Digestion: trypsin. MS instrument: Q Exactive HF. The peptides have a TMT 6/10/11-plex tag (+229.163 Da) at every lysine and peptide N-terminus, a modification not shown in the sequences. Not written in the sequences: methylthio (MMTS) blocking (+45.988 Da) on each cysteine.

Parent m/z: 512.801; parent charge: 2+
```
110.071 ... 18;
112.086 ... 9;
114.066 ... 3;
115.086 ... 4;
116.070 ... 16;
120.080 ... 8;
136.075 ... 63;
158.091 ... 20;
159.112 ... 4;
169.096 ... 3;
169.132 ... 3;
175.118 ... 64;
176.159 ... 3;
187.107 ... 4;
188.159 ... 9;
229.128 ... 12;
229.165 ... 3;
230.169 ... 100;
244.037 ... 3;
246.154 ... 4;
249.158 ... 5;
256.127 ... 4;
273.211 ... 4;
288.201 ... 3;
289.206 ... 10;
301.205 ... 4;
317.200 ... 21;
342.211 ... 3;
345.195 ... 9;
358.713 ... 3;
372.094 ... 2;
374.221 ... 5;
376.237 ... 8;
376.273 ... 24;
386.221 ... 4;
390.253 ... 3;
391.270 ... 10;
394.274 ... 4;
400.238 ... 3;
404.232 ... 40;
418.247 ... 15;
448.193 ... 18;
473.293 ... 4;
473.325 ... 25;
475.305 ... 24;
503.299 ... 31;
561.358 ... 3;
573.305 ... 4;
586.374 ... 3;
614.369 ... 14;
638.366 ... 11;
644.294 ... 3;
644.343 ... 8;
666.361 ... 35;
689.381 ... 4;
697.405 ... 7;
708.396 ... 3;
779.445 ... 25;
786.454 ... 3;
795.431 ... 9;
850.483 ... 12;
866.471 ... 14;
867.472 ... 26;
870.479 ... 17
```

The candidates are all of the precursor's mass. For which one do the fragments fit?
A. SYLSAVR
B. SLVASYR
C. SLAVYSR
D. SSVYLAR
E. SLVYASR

Option D.

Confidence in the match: firm, 98%
Assignments:
- immonium R-NH3, 112.086
- immonium Y, 136.075
- y1-NH3, 158.091
- int(SV-CO), 159.112
- int(SV-H2O), 169.096
- y1, 175.118
- int(SV), 187.107
- y2-NH3, 229.128
- whole tag, 230.169
- y2, 246.154
- a1, 289.206
- b1, 317.200
- y3-NH3, 342.211
- a2, 376.237
- b2-H2O, 386.221
- b2, 404.232
- a3, 475.305
- b3, 503.299
- a4, 638.366
- b4, 666.361
- y6, 708.396
- b5, 779.445
- b6, 850.483